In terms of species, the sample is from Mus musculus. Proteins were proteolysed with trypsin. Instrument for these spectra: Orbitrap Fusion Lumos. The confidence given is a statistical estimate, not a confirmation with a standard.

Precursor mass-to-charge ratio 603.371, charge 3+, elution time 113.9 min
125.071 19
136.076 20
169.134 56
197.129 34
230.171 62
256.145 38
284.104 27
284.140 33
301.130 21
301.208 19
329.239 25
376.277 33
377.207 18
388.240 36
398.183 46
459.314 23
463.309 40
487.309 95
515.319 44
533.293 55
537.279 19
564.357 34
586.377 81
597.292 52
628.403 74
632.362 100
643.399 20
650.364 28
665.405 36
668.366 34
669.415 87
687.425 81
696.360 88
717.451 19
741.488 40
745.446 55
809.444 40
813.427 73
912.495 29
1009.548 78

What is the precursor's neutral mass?
1807.091 Da, from (m/z − 1.00728) × 3.

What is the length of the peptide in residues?
12 residues.

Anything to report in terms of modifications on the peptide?
The answer is yes: a TMT 6/10/11-plex tag on the N-terminus and a TMT 6/10/11-plex tag on K12.

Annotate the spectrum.
230.171 = intact tag; 329.239 = b1; 376.277 = y1; 463.309 = y2; 515.319 = b2; 564.357 = y3; 628.403 = b3; 665.405 = y4; 741.488 = b4

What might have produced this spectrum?
(tmt)-VWILTSTLTTSK(tmt)
Assignment confidence: confident
Not ruled out: none
Another precursor seems to contribute: (tmt)-ASVVTLPVYLNFTR/3 at m/z 603.69, with 388.240 = b2; 487.309 = b3; 537.279 = y4; 586.377 = b4; 650.364 = y5; 687.425 = b5; 813.427 = y6; 912.495 = y7; 1009.548 = y8